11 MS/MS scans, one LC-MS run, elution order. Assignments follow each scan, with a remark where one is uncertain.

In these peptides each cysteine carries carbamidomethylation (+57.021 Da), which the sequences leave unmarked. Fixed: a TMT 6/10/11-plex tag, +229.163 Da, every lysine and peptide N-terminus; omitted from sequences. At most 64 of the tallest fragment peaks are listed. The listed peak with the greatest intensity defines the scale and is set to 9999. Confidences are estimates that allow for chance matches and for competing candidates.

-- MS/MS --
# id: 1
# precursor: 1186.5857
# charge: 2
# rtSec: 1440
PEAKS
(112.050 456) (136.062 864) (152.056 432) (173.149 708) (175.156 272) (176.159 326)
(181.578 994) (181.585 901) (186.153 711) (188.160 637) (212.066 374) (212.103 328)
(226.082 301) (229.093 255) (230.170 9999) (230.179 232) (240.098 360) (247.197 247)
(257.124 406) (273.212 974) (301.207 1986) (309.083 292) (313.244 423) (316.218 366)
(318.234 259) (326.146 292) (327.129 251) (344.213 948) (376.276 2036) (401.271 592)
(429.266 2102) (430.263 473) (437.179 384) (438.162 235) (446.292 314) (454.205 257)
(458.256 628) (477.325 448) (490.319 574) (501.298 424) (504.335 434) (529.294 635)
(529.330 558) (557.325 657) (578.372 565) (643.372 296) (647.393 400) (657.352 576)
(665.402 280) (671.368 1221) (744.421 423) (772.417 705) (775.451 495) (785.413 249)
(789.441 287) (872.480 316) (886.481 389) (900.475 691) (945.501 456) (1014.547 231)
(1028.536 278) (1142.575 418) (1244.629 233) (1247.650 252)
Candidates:
1. AQQNTQQNTQQQS[Phospho]TTK, fair, 65%
2. AQQNTQQNT[Phospho]QQQSTTK, speculative, 35%
The doubt is over which residue is modified.
Peak annotations under the best match:
ion	m/z
cleaved tag	230.170
a1	273.212
b1	301.207
y1	376.276
a2	401.271
b2	429.266
y2	477.325
a3	529.330
b3	557.325
y3	578.372
a4	643.372
y4-98	647.393
b4	671.368
a5	744.421
b5	772.417
y5-98	775.451
a6	872.480
b6	900.475
b7	1028.536
b8	1142.575

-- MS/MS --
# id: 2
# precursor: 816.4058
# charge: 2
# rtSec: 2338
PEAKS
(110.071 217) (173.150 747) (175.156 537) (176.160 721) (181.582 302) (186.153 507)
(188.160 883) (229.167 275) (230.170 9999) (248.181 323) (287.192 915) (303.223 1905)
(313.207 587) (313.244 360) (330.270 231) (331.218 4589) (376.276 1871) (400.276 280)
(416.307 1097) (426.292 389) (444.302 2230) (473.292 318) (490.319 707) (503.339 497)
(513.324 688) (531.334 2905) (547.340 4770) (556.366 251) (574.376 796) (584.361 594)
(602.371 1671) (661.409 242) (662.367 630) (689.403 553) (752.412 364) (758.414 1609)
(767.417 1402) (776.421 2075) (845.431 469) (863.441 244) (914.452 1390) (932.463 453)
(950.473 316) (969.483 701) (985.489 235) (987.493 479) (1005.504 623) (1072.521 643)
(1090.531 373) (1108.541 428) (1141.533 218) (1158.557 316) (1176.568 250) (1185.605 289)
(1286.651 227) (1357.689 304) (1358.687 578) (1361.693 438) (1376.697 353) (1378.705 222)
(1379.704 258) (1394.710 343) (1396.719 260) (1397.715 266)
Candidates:
1. TISASS[Phospho]NN[Deamidated]GNK, good, 90%
Modifications: phosphorylation on S6 and deamidation on N8
Calculated mass: 1630.7969 Da
Share of listed intensity explained: 67%
Stretches of unproven order: S6-N7
Peak annotations:
ion	m/z
cleaved tag	230.170
a1	303.223
b1	331.218
y1	376.276
a2	416.307
b2-18	426.292
b2	444.302
y2-17	473.292
y2	490.319
a3	503.339
b3-18	513.324
b3	531.334
y3	547.340
a4	574.376
b4-18	584.361
b4	602.371
a5	661.409
y4	662.367
b5	689.403
parent-98(2+)	767.417
y6-98	845.431
y7-98	932.463
b8-98	987.493
y9-98	1090.531
b10-98	1158.557

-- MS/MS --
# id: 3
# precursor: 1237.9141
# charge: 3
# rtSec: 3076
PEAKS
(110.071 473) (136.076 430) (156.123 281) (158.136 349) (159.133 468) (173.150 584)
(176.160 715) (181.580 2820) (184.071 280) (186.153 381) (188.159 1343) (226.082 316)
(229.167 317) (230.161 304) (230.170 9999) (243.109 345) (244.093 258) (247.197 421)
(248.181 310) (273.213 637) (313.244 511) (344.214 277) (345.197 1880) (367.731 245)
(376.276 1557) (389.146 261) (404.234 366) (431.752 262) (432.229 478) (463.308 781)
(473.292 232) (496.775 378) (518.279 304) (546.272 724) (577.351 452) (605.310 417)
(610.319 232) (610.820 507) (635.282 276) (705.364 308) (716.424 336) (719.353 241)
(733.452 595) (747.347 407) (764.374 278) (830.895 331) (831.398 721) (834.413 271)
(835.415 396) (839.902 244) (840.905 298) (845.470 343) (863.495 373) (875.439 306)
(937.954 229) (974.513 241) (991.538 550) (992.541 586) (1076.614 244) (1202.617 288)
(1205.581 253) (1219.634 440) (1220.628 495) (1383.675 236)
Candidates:
1. DSNSNKDS[Phospho]EENVNLNQYNDEERNSK picked at isotope +2, good, 95%
2. DSNSNKDSEENVNLNQY[Phospho]NDEERNSK picked at isotope +2, speculative, 5%
The doubt is over which residue is modified.
Modifications: phosphorylation on S8
Calculated mass: 3708.7109 Da
Share of listed intensity explained: 59%
Stretches of unproven order: S4-N5, K6-D7, S8-Q16, Y17-D19
Peak annotations under the best match:
ion	m/z
imm. Y	136.076
cleaved tag	230.170
b1	345.197
y1	376.276
a2	404.234
y5(2+)	431.752
b2	432.229
y2	463.308
a3	518.279
b3	546.272
y3	577.351
b7(2+)	610.319
b7(2+)+i	610.820
y4-17	716.424
a5	719.353
y4	733.452
b5	747.347
b11-98(2+)	830.895
b11-98(2+)+i	831.398
y5-17	845.470
y6-17	974.513
y6	991.538
y6+i	992.541
b7-17	1202.617
b7	1219.634
b7+i	1220.628
y9	1383.675

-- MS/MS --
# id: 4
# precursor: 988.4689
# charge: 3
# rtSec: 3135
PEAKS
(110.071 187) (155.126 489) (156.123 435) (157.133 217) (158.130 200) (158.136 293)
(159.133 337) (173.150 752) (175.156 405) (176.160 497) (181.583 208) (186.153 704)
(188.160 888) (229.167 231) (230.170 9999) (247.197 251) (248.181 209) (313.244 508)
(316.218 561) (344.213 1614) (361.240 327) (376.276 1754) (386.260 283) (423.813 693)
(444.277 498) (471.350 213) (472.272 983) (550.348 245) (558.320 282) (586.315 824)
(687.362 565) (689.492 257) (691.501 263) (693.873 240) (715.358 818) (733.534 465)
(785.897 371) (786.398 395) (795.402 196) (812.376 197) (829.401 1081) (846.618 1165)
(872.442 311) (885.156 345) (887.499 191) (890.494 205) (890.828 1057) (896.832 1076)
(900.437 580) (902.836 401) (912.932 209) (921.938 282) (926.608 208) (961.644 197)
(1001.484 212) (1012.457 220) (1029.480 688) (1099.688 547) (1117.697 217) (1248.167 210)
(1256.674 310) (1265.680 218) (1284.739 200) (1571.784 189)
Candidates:
1. NQNENAEKS[Phospho]DS[Phospho]S[Phospho]DLKK, good, 95%
Modifications: phosphorylation on S9, phosphorylation on S11 and phosphorylation on S12
Calculated mass: 2962.3899 Da
Share of listed intensity explained: 63%
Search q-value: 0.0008
Stretches of unproven order: S9-S12
Peak annotations:
ion	m/z
cleaved tag	230.170
a1	316.218
b1	344.213
y1	376.276
y3(2+)	423.813
a2	444.277
b2	472.272
a3	558.320
b3	586.315
a4	687.362
b8(2+)	693.873
b4	715.358
y2	733.534
b10-98(2+)	785.897
b10-98(2+)+i	786.398
b5-17	812.376
b5	829.401
y3	846.618
a6	872.442
b6	900.437
y4	961.644
a7	1001.484
b7-17	1012.457
b7	1029.480

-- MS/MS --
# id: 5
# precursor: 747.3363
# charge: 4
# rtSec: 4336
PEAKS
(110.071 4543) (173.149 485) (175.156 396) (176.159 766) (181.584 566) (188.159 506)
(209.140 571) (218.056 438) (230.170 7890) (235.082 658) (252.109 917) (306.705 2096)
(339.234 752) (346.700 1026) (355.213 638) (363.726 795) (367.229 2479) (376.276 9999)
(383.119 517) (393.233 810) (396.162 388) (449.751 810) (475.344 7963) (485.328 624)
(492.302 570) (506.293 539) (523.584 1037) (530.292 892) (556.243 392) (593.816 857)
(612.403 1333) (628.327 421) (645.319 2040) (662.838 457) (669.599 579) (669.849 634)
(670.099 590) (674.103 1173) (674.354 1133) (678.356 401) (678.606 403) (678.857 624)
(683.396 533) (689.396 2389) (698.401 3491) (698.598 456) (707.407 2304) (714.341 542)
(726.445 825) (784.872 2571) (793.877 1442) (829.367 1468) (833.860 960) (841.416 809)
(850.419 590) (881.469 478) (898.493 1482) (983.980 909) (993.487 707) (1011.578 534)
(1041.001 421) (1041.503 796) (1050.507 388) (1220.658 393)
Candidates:
1. HYDS[Phospho]DKS[Phospho]S[Phospho]EDIIGDNHVK, firm, 98%
Modifications: phosphorylation on S4, phosphorylation on S7 and phosphorylation on S8
Calculated mass: 2985.3168 Da
Share of listed intensity explained: 59%
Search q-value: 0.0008
Stretches of unproven order: S4-I11, G13-D14
Peak annotations:
ion	m/z
imm. H	110.071
cleaved tag	230.170
int(NH)	252.109
y3(2+)	306.705
a1	339.234
y4-17(2+)	355.213
y4(2+)	363.726
b1	367.229
y1	376.276
y6(2+)	449.751
y2	475.344
y7(2+)	506.293
b2	530.292
b6-98(2+)	593.816
y3	612.403
b3	645.319
b4-98	714.341
y4	726.445
b5-98	829.367
y6-17	881.469
y6	898.493
y7	1011.578

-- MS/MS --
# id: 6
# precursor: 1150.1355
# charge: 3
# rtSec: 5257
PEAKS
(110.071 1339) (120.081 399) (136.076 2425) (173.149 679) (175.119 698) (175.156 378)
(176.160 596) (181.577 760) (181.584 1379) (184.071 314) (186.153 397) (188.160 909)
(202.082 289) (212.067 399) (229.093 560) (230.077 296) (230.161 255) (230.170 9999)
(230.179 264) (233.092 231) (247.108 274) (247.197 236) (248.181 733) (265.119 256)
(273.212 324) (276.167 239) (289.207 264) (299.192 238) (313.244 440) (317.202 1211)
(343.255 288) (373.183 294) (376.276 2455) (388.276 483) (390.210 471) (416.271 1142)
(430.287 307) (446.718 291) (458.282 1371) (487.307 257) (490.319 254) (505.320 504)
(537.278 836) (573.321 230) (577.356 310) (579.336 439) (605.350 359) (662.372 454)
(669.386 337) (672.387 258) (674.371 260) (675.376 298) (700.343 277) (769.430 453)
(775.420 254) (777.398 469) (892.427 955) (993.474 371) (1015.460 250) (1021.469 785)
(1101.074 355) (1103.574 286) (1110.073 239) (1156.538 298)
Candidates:
1. SVYT[Phospho]DDEYEYNNSSNNNNNSNYFNTR picked at isotope +1, firm, 98%
Modifications: phosphorylation on T4
Calculated mass: 3446.3800 Da
Share of listed intensity explained: 51%
Stretches of unproven order: T4-N18, N19-N21
Peak annotations:
ion	m/z
imm. F	120.081
imm. Y	136.076
y1	175.119
cleaved tag	230.170
y2	276.167
a1	289.207
b1	317.202
y3-17	373.183
a2	388.276
y3	390.210
b2	416.271
y4	537.278
b3	579.336
b4-98	662.372
y5	700.343
b5-98	777.398
b6-98	892.427
y8	1015.460
b7-98	1021.469

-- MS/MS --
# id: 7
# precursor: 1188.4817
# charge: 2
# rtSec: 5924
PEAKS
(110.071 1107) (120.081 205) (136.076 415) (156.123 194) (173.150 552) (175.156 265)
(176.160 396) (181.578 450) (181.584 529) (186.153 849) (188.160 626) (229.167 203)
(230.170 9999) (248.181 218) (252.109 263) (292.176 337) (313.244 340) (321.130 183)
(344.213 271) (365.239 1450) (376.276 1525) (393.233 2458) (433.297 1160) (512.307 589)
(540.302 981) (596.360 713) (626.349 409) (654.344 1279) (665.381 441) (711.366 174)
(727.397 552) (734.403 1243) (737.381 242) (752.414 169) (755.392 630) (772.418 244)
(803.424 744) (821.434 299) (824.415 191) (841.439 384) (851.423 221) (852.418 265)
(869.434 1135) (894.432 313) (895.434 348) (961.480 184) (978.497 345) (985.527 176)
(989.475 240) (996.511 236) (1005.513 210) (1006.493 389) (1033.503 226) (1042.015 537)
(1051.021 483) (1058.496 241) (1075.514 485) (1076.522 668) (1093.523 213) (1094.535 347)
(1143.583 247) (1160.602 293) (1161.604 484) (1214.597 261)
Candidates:
1. YFNTNHS[Phospho]ICS[Phospho]S[Phospho]YGK, firm, 99%
Modifications: phosphorylation on S7, phosphorylation on S10 and phosphorylation on S11
Calculated mass: 2374.9502 Da
Share of listed intensity explained: 65%
Stretches of unproven order: S7-S11
Peak annotations:
ion	m/z
imm. H	110.071
imm. F	120.081
imm. Y	136.076
cleaved tag	230.170
a1	365.239
y1	376.276
b1	393.233
y2	433.297
a2	512.307
b2	540.302
y3	596.360
a3	626.349
b3	654.344
y4-98	665.381
a4	727.397
b4-18	737.381
b4	755.392
a5	841.439
b5-18	851.423
b5	869.434
a6	978.497
b6-17	989.475
b6	1006.493
b7-98	1075.514

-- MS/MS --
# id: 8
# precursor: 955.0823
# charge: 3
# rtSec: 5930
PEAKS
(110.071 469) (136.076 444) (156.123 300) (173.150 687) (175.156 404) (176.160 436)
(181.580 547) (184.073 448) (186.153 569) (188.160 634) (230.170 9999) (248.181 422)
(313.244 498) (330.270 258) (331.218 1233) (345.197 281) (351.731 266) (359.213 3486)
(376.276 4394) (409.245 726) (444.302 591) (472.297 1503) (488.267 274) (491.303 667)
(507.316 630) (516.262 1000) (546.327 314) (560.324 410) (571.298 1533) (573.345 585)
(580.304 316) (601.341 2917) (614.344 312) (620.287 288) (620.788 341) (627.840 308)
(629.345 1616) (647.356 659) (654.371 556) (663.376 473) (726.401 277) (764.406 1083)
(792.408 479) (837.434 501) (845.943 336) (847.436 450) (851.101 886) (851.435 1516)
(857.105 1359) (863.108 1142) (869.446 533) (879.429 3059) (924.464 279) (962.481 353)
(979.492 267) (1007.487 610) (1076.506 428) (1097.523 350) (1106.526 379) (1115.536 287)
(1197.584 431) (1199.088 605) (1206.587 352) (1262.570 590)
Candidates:
1. EIEYDQS[Phospho]ADS[Phospho]FSKSS[Phospho]DK, fair, 65%
2. EIEYDQS[Phospho]ADS[Phospho]FSKS[Phospho]SDK, speculative, 15%
3. EIEYDQS[Phospho]ADSFS[Phospho]KSS[Phospho]DK, speculative, 5%
The doubt is over which residue is modified.
Peak annotations under the best match:
ion	m/z
imm. Y	136.076
cleaved tag	230.170
a1	331.218
b1	359.213
y1	376.276
a2	444.302
b2	472.297
y2	491.303
y6-98(2+)	546.327
y3-98	560.324
a3	573.345
b3	601.341
y4-98	647.356
b4	764.406
a5	851.435
b5	879.429
a6	979.492
b6	1007.487
b7-98	1076.506
b9-98	1262.570

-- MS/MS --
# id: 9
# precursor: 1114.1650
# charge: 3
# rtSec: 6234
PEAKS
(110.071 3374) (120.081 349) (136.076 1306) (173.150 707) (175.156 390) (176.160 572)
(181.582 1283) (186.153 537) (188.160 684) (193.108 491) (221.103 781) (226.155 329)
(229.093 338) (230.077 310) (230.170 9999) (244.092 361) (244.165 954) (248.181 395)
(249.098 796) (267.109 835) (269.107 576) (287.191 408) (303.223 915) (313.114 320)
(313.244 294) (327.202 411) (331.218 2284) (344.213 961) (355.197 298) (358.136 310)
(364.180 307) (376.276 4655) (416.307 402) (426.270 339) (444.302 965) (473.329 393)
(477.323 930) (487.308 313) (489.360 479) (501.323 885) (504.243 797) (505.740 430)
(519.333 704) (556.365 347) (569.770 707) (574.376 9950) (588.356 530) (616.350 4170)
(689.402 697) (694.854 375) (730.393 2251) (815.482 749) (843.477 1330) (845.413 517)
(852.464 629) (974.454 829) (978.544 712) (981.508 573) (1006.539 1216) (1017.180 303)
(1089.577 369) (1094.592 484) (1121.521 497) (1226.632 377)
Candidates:
1. TLGN[Deamidated]NLY[Phospho]M[Oxidation]NNESGDEHMLEYDPTK, good, 90%
Modifications: deamidation on N4, phosphorylation on Y7 and oxidation on M8
Calculated mass: 3339.4718 Da
Share of listed intensity explained: 73%
Stretches of unproven order: Y7-M17
Peak annotations:
ion	m/z
imm. H	110.071
imm. Y	136.076
int(NN)	229.093
int(N[Deamidated]N)	230.077
cleaved tag	230.170
int(NE)	244.092
int(EH-18)	249.098
int(EH)	267.109
int(HM)	269.107
a1	303.223
b1	331.218
int(NNE)	358.136
y1	376.276
a2	416.307
b2	444.302
a3	473.329
y2	477.323
b3	501.323
y3-18	556.365
y3	574.376
a4	588.356
b4	616.350
y4	689.402
b5	730.393
a6	815.482
b6	843.477
y5	852.464
y6	981.508
y7	1094.592

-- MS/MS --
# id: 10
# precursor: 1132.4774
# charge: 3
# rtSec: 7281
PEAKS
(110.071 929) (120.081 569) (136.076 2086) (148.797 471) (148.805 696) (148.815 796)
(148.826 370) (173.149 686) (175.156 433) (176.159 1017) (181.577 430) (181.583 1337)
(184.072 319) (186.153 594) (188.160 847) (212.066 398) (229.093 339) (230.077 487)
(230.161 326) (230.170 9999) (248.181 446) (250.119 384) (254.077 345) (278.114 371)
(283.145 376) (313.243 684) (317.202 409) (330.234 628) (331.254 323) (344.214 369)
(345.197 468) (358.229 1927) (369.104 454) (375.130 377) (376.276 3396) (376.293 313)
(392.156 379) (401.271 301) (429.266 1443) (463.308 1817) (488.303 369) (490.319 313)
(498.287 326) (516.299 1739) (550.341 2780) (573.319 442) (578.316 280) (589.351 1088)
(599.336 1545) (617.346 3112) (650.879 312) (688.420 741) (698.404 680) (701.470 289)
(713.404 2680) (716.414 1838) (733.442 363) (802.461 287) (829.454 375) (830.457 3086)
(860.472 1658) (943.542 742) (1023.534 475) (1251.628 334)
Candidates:
1. QASTVNIS[Phospho]S[Phospho]DDNDDEYNNYFYSSK picked at isotope +1, tentative, 60%
2. QASTVNIS[Phospho]SDDNDDEY[Phospho]NNYFYSSK picked at isotope +1, speculative, 15%
3. QASTVNISS[Phospho]DDNDDEY[Phospho]NNYFYSSK picked at isotope +1, speculative, 15%
The doubt is over which residue is modified.
Peak annotations under the best match:
ion	m/z
imm. F	120.081
imm. Y	136.076
int(NN)	229.093
int(DN)	230.077
cleaved tag	230.170
int(YN-28)	250.119
int(YN)	278.114
a1	330.234
b1	358.229
y1	376.276
int(YNN)	392.156
a2	401.271
b2	429.266
y2	463.308
a3	488.303
b3-18	498.287
b3	516.299
y3	550.341
a4	589.351
b4-18	599.336
b4	617.346
a5	688.420
b5-18	698.404
y4	713.404
b5	716.414
a6	802.461
b6	830.457
y5	860.472
b7	943.542
y6	1023.534
y8	1251.628

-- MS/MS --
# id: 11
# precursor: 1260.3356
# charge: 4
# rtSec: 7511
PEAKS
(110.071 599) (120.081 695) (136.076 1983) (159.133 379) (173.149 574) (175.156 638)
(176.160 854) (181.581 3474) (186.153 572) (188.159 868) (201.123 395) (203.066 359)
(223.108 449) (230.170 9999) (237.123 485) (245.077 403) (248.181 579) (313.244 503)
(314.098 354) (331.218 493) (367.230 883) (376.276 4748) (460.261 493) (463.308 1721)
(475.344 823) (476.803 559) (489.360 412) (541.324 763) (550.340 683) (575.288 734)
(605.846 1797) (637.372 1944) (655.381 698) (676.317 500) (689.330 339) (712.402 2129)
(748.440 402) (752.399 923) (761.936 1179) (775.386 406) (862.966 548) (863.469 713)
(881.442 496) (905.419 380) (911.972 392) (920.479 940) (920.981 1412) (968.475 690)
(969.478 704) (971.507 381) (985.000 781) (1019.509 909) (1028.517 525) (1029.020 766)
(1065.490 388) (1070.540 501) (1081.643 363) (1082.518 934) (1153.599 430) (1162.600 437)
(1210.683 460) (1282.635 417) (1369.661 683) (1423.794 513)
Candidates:
1. HVKEEEVNVSDDESM[Oxidation]ATYFDDTSSYSDISSLNSEDSSSK picked at isotope +1, firm, 99%
Modifications: oxidation on M15
Calculated mass: 5036.2973 Da
Share of listed intensity explained: 73%
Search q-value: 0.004
Stretches of unproven order: V2-E4, S10-D11, M15-I28, S30-L31
Peak annotations:
ion	m/z
imm. H	110.071
imm. F	120.081
imm. Y	136.076
int(IS)	201.123
int(SD)	203.066
cleaved tag	230.170
int(DE)	245.077
b1	367.230
y1	376.276
y2	463.308
b4(2+)	476.803
b5(2+)	541.324
y3	550.340
b6(2+)	605.846
y4	637.372
b7(2+)	655.381
b8(2+)	712.402
y5	752.399
b9(2+)	761.936
b11(2+)	862.966
b11(2+)+i	863.469
y6	881.442
b12-17(2+)	911.972
b12(2+)	920.479
b12(2+)+i	920.981
y7	968.475
y7+i	969.478
b13(2+)	985.000
b14-18(2+)	1019.509
b14(2+)	1028.517
b14(2+)+i	1029.020
y8-17	1065.490
b5	1081.643
y8	1082.518
b6	1210.683
y10	1282.635
y11	1369.661
b8	1423.794

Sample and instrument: Source organism: Plasmodium falciparum 3D7. Sample details: strain: 3D7 DiCre PP7-HA:loxP; material: schizonts (saponin-lysed parasite pellet); medium: RPMI 1640 with Albumax II in human erythrocytes; extract: SMOAC phosphopeptide enrichment, basic reversed-phase fractionation; tmt channels: vehicle (DMSO) vs rapamycin-induced PP7 disruption, 5 each; fraction: fraction 4. Enzyme: trypsin. MS/MS on Orbitrap Eclipse, fragmentation by HCD.